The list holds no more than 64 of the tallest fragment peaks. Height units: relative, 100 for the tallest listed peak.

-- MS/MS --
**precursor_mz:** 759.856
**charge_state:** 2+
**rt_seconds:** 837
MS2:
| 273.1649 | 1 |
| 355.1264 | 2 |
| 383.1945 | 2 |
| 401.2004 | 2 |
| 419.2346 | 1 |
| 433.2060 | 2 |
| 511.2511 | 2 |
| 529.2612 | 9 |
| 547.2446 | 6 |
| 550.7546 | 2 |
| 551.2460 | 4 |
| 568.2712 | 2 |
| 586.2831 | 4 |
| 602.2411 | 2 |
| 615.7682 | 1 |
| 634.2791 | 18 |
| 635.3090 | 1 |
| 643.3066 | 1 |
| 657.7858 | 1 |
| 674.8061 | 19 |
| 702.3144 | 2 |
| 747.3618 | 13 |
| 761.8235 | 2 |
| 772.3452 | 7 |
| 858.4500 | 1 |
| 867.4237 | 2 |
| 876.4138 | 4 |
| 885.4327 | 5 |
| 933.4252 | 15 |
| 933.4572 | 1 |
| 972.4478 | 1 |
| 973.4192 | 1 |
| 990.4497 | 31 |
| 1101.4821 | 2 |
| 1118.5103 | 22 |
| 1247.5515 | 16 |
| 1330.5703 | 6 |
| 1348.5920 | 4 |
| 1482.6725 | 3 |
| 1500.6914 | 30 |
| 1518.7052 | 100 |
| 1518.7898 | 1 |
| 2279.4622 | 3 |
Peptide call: AVTEQGGELSNEER
Match confidence: confident, 99%
Molecular formula: C60H99N19O27 | Calculated monoisotopic mass: 1517.6958 Da | Explained intensity: 85% | Cleavages seen: 10 of 13 | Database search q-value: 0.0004 | Neutral mass: 1517.697 Da
Peak labels: 1518.7052 is precursor; 990.4497 is y(9); 1118.5103 is y(10); 674.8061 is y(12)^2; 634.2791 is y(5); 1247.5515 is y(11); 933.4252 is y(8); 747.3618 is y(6); 529.2612 is b(5); 772.3452 is b(8); 1330.5703 is y(12)-H2O; 547.2446 is y(4); 885.4327 is b(9); 586.2831 is b(6); 551.2460 is y(10)-NH3^2; 1348.5920 is y(12); 876.4138 is y(7); 383.1945 is b(4)-H2O; 401.2004 is b(4); 867.4237 is b(9)-H2O; 568.2712 is b(6)-H2O; 550.7546 is y(10)-H2O^2; 511.2511 is b(5)-H2O; 433.2060 is y(3); 1101.4821 is y(10)-NH3; 973.4192 is y(9)-NH3; 643.3066 is b(7); 972.4478 is b(10); 615.7682 is y(11)-NH3^2

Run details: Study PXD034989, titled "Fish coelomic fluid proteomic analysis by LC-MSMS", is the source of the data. Experimental condition: organism: Oncorhynchus mykiss. The protein sample was treated with trypsin for digestion. For these measurements the instrument was timsTOF Pro.